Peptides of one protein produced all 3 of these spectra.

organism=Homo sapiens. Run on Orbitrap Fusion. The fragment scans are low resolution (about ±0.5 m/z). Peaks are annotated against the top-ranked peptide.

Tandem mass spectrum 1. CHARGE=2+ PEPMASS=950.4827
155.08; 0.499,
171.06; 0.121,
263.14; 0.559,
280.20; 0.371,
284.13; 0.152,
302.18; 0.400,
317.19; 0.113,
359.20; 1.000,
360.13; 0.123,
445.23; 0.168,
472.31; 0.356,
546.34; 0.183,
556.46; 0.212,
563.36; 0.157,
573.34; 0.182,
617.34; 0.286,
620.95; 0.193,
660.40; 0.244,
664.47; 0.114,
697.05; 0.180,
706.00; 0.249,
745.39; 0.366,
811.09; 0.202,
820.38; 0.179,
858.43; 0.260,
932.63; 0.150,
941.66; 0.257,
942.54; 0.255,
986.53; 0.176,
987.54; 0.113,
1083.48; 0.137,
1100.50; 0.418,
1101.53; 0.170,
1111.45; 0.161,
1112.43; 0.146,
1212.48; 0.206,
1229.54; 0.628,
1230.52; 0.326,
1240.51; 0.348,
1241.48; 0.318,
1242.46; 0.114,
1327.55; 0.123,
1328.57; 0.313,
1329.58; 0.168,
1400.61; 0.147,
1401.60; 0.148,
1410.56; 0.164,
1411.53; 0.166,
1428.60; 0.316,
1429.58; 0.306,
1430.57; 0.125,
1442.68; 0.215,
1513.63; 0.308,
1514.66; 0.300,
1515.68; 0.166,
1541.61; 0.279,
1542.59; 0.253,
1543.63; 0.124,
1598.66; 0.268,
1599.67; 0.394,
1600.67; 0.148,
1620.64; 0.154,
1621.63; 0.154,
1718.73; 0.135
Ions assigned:
| m/z | ion |
|---|---|
| 155.08 | y1 |
| 263.14 | b2-17 |
| 280.20 | b2 |
| 284.13 | y2-18 |
| 302.18 | y2 |
| 359.20 | y3 |
| 472.31 | y4 |
| 546.34 | b5-17 |
| 563.36 | b5 |
| 573.34 | y5 |
| 620.95 | b10^2 |
| 660.40 | y6 |
| 664.47 | b11^2 |
| 811.09 | y14^2 |
| 820.38 | b7 |
| 941.66 | precursor-18^2 |
| 1083.48 | a9 |
| 1111.45 | b9 |
| 1240.51 | b10 |
| 1241.48 | b10+i |
| 1327.55 | b11 |
| 1400.61 | a12 |
| 1410.56 | b12-18 |
| 1411.53 | b12-17 |
| 1428.60 | b12 |
| 1429.58 | b12+i |
| 1541.61 | b13 |
| 1542.59 | b13+i |
| 1598.66 | b14 |
| 1620.64 | y14 |
| 1621.63 | y14+i |
Rank 1: IR[Label:13C(6)15N(4)]PGEQEQYESTIGFK[Label:13C(6)15N(2)]
Reliability: high, 99%

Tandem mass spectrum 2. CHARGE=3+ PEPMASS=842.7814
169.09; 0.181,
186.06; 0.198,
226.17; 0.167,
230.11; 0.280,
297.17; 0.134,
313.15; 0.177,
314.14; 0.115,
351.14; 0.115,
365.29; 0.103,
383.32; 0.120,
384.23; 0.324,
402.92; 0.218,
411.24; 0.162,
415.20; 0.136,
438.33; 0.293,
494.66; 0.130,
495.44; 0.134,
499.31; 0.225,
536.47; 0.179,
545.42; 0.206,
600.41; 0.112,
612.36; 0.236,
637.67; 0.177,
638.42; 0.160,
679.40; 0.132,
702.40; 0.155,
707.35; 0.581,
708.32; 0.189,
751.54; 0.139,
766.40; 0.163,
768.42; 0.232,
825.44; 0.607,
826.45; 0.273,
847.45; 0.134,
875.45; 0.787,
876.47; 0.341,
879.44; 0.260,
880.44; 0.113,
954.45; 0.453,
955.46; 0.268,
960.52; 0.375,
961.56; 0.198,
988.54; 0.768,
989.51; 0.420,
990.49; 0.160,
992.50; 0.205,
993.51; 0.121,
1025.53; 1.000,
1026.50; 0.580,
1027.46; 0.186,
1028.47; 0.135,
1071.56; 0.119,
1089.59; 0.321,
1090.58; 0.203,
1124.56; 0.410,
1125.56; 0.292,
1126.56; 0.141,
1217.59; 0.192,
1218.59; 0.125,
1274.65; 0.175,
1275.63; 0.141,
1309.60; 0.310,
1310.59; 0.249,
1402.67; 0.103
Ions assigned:
| m/z | ion |
|---|---|
| 226.17 | y2 |
| 313.15 | y3 |
| 351.14 | b3 |
| 384.23 | y4 |
| 402.92 | b8^2 |
| 438.33 | b9^2 |
| 499.31 | y5 |
| 545.42 | b11^2 |
| 612.36 | y6 |
| 679.40 | a7 |
| 707.35 | b7 |
| 708.32 | b7+i |
| 751.54 | b15^2 |
| 768.42 | y8 |
| 825.44 | y9 |
| 847.45 | a9 |
| 875.45 | b9 |
| 876.47 | b9+i |
| 954.45 | y10 |
| 955.46 | y10+i |
| 960.52 | a10 |
| 988.54 | b10 |
| 1025.53 | y11 |
| 1026.50 | y11+i |
| 1071.56 | b11-18 |
| 1089.59 | b11 |
| 1090.58 | b11+i |
| 1124.56 | y12 |
| 1125.56 | y12+i |
| 1217.59 | b12 |
| 1218.59 | b12+i |
| 1274.65 | b13 |
| 1275.63 | b13+i |
| 1309.60 | y14 |
| 1310.59 | y14+i |
| 1402.67 | b14 |
Rank 1: SPR[Label:13C(6)15N(4)]PTSAPAITQGQVAEGGVLDASAK[Label:13C(6)15N(2)]
Reliability: high, 99%

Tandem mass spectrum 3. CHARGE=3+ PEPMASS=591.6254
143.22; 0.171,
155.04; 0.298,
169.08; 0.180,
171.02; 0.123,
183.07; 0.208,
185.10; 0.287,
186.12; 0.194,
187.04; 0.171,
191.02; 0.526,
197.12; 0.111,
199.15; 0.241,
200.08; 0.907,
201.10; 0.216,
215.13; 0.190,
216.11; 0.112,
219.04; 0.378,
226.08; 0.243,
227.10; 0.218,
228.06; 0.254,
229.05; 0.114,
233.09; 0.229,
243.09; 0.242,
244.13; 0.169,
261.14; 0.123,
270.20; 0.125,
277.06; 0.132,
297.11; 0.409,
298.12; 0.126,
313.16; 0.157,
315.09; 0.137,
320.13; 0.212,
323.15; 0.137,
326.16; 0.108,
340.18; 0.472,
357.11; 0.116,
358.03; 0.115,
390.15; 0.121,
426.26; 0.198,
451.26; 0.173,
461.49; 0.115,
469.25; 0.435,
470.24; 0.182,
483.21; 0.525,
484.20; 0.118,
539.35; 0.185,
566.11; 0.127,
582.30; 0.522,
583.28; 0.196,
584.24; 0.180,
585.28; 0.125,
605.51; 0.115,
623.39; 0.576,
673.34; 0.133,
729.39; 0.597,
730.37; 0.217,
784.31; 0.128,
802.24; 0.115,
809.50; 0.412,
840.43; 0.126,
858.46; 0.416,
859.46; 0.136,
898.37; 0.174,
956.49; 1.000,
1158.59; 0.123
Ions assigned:
| m/z | ion |
|---|---|
| 155.04 | y1 |
| 191.02 | a2 |
| 219.04 | b2 |
| 226.08 | y2 |
| 320.13 | b3 |
| 323.15 | y3-17 |
| 340.18 | y3 |
| 451.26 | y4-18 |
| 469.25 | y4 |
| 470.24 | y4+i |
| 582.30 | y5 |
| 583.28 | y5+i |
| 729.39 | y6 |
| 730.37 | y6+i |
| 784.31 | b8-18 |
| 802.24 | b8 |
| 840.43 | y7-18 |
| 858.46 | y7 |
| 859.46 | y7+i |
Rank 1: SMTPAQADLEFLENAK[Label:13C(6)15N(2)]
Reliability: high, 99%

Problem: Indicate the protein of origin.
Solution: Protein 4.1 (EPB41, P11171).

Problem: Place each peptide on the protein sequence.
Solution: SMTPAQADLEFLENAK (376-391), IRPGEQEQYESTIGFK (451-466), SPRPTSAPAITQGQVAEGGVLDASAK (555-580).

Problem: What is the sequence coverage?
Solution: Residue count: 58 covered of 864 total (7%).